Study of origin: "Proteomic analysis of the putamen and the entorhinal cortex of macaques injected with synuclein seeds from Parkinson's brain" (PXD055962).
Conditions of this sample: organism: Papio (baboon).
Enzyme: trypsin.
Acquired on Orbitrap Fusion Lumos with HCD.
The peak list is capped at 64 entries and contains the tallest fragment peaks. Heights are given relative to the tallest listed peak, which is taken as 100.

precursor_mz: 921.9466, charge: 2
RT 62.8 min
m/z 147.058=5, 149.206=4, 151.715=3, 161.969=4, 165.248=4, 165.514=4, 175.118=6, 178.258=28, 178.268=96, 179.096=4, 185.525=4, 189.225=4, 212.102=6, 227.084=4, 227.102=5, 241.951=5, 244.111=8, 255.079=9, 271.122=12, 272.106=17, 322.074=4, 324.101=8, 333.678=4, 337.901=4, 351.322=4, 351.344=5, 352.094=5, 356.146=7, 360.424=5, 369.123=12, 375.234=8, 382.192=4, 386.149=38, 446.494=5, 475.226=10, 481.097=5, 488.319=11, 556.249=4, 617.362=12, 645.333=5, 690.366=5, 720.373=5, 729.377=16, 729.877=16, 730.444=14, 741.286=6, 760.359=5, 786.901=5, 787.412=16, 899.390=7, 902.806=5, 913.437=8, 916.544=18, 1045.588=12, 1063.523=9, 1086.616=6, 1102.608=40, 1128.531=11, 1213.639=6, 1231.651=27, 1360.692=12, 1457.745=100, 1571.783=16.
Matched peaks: 147.058 a1+, 175.118 y1+, 212.102 PN internal, 227.102 PE internal, 244.111 a2+, 272.106 b2+, 356.146 PEE internal, 369.123 b3-NH3+, 375.234 y3+, 386.149 b3+, 488.319 y4+, 617.362 y5+, 720.373 y13-H2O++, 729.377 y13++, 729.877 y13++ isotope, 730.444 y6+, 741.286 b6+, 913.437 parent-NH3++, 916.544 y8+, 1045.588 y9+, 1102.608 y10+, 1213.639 y11-H2O+, 1231.651 y11+, 1360.692 y12+, 1457.745 y13+, 1571.783 y14+
Best hit: C(pam)PNPEEGESVLELSLR 75%
Neutral mass: 1841.879 Da